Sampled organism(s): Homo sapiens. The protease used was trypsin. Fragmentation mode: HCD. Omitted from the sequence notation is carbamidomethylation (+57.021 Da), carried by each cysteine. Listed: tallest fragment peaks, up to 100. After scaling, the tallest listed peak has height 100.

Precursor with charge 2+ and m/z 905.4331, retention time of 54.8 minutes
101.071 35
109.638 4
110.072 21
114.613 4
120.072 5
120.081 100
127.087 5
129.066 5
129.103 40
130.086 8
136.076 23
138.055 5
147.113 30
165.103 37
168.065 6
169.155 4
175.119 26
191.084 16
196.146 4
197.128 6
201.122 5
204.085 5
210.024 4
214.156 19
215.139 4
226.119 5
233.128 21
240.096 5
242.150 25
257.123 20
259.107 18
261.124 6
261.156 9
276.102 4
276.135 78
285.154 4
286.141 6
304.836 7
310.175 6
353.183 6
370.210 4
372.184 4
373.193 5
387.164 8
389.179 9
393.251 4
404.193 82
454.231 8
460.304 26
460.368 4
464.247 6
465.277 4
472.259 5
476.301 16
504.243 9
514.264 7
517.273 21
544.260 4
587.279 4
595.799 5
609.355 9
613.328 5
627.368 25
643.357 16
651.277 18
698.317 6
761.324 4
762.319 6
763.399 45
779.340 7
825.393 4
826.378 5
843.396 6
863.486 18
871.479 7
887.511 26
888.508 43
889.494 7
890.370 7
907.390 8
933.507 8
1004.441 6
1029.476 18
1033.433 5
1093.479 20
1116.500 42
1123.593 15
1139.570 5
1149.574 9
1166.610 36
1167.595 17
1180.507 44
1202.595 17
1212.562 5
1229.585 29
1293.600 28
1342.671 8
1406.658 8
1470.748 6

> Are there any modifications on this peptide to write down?
Yes, oxidation on M10.

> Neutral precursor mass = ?
1808.852 Da, obtained as 2 × (m/z − 1.00728).

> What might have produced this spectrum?
  FQQILSWQQM[Oxidation]DQNK: 99%

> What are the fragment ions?
ion	m/z
y1 +K	147.113
y2 +N	261.156
y4 +DQ	504.243
y5 +M[Oxidation]	651.277
y6 +Q	779.340
y7 +Q	907.390
y8 +W	1093.479
y9 +S	1180.507
y10 +L	1293.600
y11 +I	1406.658
b2 +FQ	276.135
b3 +Q	404.193
b4 +I	517.273
y1-H2O	129.103
y1-NH3	130.086
y3-NH3	372.184
y5-CH4SO	587.279
y6-H2O	761.324
y6-NH3	762.319
y7-CH4SO	843.396
y7-NH3	890.370
y8-CH4SO	1029.476
y10-CH4SO	1229.585
y11-CH4SO	1342.671
b2-NH3	259.107
b3-NH3	387.164
b5-NH3	613.328
QQI internal	370.210
Imm-Q	101.071
Imm-F	120.081

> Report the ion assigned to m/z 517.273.
The ion b4 gives the peak at m/z 517.273; it corresponds to the first 4 residues (FQQI), charge 1+.